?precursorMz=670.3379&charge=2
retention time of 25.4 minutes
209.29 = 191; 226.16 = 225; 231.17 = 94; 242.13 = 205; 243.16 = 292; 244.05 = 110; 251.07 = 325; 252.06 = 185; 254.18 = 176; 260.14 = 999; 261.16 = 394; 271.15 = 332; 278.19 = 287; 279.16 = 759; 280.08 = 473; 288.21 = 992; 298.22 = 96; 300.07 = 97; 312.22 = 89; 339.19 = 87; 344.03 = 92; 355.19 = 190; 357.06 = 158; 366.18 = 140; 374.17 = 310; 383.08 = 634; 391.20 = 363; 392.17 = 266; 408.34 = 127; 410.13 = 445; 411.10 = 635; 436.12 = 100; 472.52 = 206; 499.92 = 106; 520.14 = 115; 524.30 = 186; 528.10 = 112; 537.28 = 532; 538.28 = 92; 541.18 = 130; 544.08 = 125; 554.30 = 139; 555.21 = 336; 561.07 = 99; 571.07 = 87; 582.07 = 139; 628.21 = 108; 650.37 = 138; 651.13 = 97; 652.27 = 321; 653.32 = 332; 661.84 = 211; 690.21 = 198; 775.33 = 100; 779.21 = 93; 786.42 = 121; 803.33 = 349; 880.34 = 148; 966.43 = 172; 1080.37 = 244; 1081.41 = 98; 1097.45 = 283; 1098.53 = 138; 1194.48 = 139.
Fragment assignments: y2+ = 260.14 | y4+ = 537.28 | b7+ = 803.33 | y3+ = 374.17 | b2+ or y2-NH3+ = 243.16 | y9+ = 1097.45 | b9+ = 1080.37 | b2-NH3+ = 226.16 | y2-H2O+ = 242.13 | b6+ = 690.21 | b8+ = 966.43 | y7+ = 880.34 | y10-NH3+ = 1194.48 | y5+ = 650.37 | y9+ iso1 = 1098.53 | b5-NH3+ = 544.08 | a7+ = 775.33 | b5+ = 561.07 | b9+ iso1 = 1081.41 | b3+ = 300.07 | y4+ iso1 = 538.28
Hits:
1) KNGC[Carbamidomethyl]TEIYNLK (99%)
PTMs: carbamidomethylation on C4
Calculated mass: 1338.6602 Da
Cleavages seen: 8 of 10
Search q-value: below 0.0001
Species: Bacillus subtilis
Residues whose order the peaks leave open: K1-N2, L10-K11

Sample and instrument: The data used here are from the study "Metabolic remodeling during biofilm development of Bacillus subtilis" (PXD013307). The sample was taken from Bacillus subtilis subsp. subtilis NCIB 3610 = ATCC 6051 = DSM 10. Sample conditions: strain: NCIB 3610; material: pellicle biofilm cells; time: 32 h. Protein cleavage by trypsin. Precursor fragmentation: HCD. Fragment tolerance: 0.5 m/z.